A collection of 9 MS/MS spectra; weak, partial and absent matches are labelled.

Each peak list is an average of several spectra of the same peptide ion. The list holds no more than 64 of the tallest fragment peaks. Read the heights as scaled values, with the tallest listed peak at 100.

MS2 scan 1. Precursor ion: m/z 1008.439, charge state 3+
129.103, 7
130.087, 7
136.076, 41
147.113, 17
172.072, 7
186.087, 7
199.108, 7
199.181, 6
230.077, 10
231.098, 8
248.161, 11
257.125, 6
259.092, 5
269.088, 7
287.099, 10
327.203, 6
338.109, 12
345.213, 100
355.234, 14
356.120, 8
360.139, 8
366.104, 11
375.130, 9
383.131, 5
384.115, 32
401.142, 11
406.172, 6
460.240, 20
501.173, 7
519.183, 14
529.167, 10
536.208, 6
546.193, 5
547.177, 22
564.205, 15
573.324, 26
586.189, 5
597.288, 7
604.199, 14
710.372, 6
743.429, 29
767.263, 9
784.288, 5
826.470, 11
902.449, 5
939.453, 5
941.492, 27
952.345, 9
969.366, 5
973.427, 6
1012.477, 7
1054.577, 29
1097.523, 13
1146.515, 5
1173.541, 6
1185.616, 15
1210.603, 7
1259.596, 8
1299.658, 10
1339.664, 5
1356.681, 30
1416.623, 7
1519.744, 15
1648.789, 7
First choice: GGDGNYGYNAATEEY[Carbamidomethyl]GNMIDMGILDPTK (0.90)
Backbone bonds with an ion: 12 of 27 | Species: Escherichia coli
Peaks accounted for:
129.103 y1-H2O+
130.087 y1-NH3+
136.076 imm Y
147.113 y1+
172.072 int GN
186.087 int NA
199.108 int PT
230.077 b3+
231.098 int TE
248.161 y2+
257.125 int NAA
259.092 int EE
269.088 b4-H2O+
287.099 b4+
327.203 y3-H2O+
345.213 y3+
360.139 int TEE
383.131 b5-H2O+
384.115 b5-NH3+
401.142 b5+
406.172 int GYNA
460.240 y4+
536.208 a6+
546.193 b6-H2O+
547.177 b6-NH3+
564.205 b6+
573.324 y5+
604.199 b7-NH3+
743.429 y7+
767.263 b8-NH3+
784.288 b8+
952.345 b10-NH3+
969.366 b10+

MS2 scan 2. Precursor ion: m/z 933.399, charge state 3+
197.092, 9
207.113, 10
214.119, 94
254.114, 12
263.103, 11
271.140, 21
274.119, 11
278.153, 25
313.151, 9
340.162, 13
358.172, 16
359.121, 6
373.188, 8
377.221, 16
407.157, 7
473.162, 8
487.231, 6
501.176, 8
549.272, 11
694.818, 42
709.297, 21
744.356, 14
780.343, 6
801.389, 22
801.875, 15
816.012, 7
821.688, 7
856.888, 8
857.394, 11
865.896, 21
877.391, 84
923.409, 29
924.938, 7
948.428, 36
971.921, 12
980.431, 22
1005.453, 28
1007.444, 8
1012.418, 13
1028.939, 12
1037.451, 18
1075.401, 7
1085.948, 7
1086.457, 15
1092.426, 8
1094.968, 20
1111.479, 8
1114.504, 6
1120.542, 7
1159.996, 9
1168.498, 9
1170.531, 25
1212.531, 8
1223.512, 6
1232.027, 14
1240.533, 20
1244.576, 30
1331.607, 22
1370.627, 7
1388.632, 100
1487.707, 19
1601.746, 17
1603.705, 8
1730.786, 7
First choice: NVGSFDNNDENVGSGM[Carbamidomethyl]VGAPAC[Carbamidomethyl]GDVMK (0.90)
Backbone bonds with an ion: 12 of 26 | Species: Escherichia coli
Peaks accounted for:
197.092 b2-NH3+
214.119 b2+
254.114 b3-NH3+
271.140 b3+
278.153 y2+
340.162 b4-H2O+
358.172 b4+
359.121 int NDE
377.221 y3+
407.157 int GSFD
473.162 int NNDE
487.231 b5-H2O+
501.176 int PAC[Carbamidomethyl]GD
549.272 y5+
709.297 y6+
780.343 y7+
877.391 y8+
948.428 y9+
1005.453 y10+
1075.401 b10-NH3+
1092.426 b10+

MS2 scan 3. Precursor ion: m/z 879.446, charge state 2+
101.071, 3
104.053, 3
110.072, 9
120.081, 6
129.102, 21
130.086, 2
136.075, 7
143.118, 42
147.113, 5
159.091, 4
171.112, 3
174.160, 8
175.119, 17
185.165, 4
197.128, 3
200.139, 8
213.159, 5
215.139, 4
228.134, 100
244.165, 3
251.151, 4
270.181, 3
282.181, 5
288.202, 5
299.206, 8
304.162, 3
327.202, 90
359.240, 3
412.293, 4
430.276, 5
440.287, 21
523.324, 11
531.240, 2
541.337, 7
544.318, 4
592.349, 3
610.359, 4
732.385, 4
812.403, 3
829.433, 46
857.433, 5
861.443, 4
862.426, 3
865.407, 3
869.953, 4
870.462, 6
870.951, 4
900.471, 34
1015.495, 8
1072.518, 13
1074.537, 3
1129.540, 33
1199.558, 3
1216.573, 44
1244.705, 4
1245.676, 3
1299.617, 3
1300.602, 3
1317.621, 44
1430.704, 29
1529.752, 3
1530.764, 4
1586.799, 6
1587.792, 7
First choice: [Carboxymethyl]-IGVLTSGGDAPGMNAAIR (0.99)
Backbone bonds with an ion: 15 of 17 | Species: Escherichia coli
Peaks accounted for:
104.053 imm M
175.119 y1+
185.165 int VL-CO
197.128 int LT-H2O
213.159 int VL
215.139 int LT
270.181 int GVL
288.202 y2+
359.240 y3+
430.276 y4+
544.318 y5+
732.385 y7+
812.403 y8-NH3+
829.433 y8+
900.471 y9+
1015.495 y10+
1072.518 y11+
1129.540 y12+
1199.558 y13-NH3+
1216.573 y13+
1299.617 y14-H2O+
1300.602 y14-NH3+
1317.621 y14+
1430.704 y15+
1586.799 y17+
1587.792 y17+ iso1

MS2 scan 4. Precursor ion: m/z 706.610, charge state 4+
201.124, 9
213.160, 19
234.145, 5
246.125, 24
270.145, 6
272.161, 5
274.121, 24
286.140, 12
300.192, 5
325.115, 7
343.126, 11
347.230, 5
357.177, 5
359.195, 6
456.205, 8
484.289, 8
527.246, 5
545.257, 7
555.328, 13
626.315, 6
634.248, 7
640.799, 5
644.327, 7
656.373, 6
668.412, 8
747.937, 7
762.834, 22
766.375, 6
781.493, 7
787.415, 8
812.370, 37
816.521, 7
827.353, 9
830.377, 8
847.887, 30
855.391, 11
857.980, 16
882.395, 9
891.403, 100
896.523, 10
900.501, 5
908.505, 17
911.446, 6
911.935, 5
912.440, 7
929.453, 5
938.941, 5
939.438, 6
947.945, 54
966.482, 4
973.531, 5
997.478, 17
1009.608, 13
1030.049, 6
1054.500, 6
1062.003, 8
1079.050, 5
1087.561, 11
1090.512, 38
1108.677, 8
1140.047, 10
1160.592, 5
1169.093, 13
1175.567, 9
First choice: LVSWYDNETGYSNK[Carboxymethyl]VLDLIAHISK (0.99)
Backbone bonds with an ion: 11 of 23 | Species: Escherichia coli
Peaks accounted for:
213.160 b2+
234.145 y2+
300.192 b3+
347.230 y3+
484.289 y4+
555.328 y5+
668.412 y6+
781.493 y7+
896.523 y8+
1009.608 y9+
1079.050 y19-H2O++
1108.677 y10+

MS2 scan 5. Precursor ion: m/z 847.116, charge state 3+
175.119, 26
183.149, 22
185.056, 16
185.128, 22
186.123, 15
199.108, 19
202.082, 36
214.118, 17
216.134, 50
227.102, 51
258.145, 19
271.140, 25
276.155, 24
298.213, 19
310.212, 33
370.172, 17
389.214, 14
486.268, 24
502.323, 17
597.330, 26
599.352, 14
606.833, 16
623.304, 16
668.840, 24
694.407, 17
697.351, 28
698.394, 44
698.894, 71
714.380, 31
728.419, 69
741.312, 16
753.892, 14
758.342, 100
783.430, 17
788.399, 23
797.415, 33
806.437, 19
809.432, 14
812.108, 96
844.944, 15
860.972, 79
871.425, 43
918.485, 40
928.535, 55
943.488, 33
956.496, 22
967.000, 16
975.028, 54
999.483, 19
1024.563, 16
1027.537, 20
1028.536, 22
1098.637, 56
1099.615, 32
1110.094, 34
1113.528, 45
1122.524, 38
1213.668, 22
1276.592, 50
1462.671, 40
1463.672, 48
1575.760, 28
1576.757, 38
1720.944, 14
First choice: SKGNVIDPLDM[Carbamidomethyl]VDGISLPELLEK (0.80); alternatively SKGNVIDPLD[Carbamidomethyl]MVDGISLPELLEK (0.10)
Species: Escherichia coli
Peaks accounted for for the leading candidate:
199.108 b2-NH3+
216.134 b2+
258.145 y2-H2O+
271.140 int GNV
276.155 y2+
370.172 b4-NH3+
486.268 b5+
502.323 y4+
599.352 b6+
697.351 b7-NH3+
714.380 b7+
728.419 y6+
928.535 y8+
1027.537 y18++
1098.637 y10+
1213.668 y11+

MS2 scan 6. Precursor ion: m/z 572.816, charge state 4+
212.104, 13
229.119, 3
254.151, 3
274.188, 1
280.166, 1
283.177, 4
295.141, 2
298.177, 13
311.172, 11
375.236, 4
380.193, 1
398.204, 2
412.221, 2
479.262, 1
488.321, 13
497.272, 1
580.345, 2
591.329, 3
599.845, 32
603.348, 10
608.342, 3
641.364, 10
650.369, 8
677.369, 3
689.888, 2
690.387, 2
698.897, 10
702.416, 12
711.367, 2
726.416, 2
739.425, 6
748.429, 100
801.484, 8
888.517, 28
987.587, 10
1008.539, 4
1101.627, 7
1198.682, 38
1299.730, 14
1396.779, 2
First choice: LTGM[Oxidation]AFRVPTPNVSVVDLTVR (0.99)
Backbone bonds with an ion: 13 of 20 | Species: Escherichia coli
Peaks accounted for:
212.104 int PN
229.119 int DL
254.151 b3-H2O+
274.188 y2+
280.166 int VPT-H2O
298.177 int VPT
311.172 int PNV
375.236 y3+
398.204 int PNVS
412.221 int TPNV
488.321 y4+
497.272 int PNVSV
591.329 y11-NH3++
599.845 y11++
603.348 y5+
641.364 y12-H2O++
650.369 y12++
689.888 y13-H2O++
690.387 y13-NH3++
698.897 y13++
702.416 y6+
739.425 y14-H2O++
748.429 y14++
801.484 y7+
888.517 y8+
987.587 y9+
1101.627 y10+
1198.682 y11+
1299.730 y12+
1396.779 y13+

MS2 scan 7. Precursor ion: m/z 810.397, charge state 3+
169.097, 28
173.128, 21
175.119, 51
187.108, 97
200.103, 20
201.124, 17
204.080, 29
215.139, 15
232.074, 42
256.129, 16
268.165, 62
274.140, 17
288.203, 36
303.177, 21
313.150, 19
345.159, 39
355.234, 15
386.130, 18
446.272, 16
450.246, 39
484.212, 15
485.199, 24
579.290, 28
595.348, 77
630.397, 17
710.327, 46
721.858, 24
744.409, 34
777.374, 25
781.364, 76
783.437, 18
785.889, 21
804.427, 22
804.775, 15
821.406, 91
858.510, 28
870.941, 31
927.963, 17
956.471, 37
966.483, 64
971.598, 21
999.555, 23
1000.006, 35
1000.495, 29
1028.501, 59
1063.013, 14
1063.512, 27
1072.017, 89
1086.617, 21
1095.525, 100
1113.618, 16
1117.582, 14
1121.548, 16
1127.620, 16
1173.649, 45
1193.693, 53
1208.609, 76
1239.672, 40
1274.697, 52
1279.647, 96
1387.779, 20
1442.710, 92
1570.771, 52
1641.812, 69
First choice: VSVSGSGNVAQYAIEK[Carboxymethyl]AMEFGAR (0.90)
Backbone bonds with an ion: 8 of 22 | Species: Escherichia coli
Peaks accounted for:
169.097 b2-H2O+
175.119 y1+
187.108 b2+
256.129 int SVS-H2O
268.165 b3-H2O+
274.140 int SVS
303.177 y3+
450.246 y4+
579.290 y5+
710.327 y6+
777.374 y13-H2O++
781.364 y7+
1000.495 y18++
1063.512 y20-H2O++

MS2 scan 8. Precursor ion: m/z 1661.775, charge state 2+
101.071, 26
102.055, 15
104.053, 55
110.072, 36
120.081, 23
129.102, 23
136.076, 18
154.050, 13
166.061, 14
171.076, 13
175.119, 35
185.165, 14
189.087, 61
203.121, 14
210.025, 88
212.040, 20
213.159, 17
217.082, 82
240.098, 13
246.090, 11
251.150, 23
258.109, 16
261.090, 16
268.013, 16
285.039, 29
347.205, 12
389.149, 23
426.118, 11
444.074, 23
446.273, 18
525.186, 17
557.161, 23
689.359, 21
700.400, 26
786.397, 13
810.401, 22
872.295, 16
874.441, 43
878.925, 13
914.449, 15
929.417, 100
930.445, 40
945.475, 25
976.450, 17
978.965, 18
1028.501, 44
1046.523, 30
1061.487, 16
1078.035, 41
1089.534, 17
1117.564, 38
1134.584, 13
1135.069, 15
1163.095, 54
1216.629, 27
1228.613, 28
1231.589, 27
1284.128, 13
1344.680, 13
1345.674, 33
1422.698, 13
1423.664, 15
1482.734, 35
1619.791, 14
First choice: M[Oxidation]CLVM[Oxidation]EQMGLVVEAHHHEVATAGQNEVATR (0.50); alternatively MCLVM[Oxidation]EQM[Oxidation]GLVVEAHHHEVATAGQNEVATR (0.45)
Species: Escherichia coli
Peaks accounted for for the leading candidate:
101.071 imm Q
102.055 imm E
104.053 imm M
110.072 imm H
175.119 y1+
185.165 int LV-CO
213.159 int LV
240.098 int EQ-H2O
258.109 int EQ
347.205 y3+
389.149 int EQM
446.273 y4+
689.359 y6+
810.401 y15++
874.441 y8+
878.925 y16++
914.449 y17++
945.475 y9+
978.965 y18++
1028.501 y19++
1046.523 y10+
1078.035 y20++
1117.564 y11+
1134.584 y21++
1135.069 y21++ iso1
1163.095 y22++
1216.629 y12+
1228.613 y23++
1284.128 y24-NH3++
1345.674 y13+
1482.734 y14+
1619.791 y15+

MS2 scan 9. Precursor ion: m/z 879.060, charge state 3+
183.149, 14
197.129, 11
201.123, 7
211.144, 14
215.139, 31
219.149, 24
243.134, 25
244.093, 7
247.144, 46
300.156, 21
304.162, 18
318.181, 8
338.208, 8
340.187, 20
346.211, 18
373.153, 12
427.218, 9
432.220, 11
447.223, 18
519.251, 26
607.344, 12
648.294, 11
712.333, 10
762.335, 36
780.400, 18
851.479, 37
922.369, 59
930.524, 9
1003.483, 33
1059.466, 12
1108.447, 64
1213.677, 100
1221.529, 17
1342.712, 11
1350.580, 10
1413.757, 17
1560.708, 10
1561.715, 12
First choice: EILSDEPGM[Oxidation]SPLEIWC[Carbamidomethyl]NESQER (0.98)
Backbone bonds with an ion: 11 of 21 | Species: Escherichia coli
Peaks accounted for:
183.149 int PL-CO
201.123 int LS
211.144 int PL
215.139 a2+
243.134 b2+
244.093 int NE
304.162 y2+
338.208 b3-H2O+
340.187 int PLE
427.218 int SPLE
432.220 y3+
519.251 y4+
648.294 y5+
762.335 y6+
922.369 y7+
1108.447 y8+
1221.529 y9+
1350.580 y10+
1560.708 y12+
1561.715 y12+ iso1

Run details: organism=Escherichia coli. Dissociation method: HCD.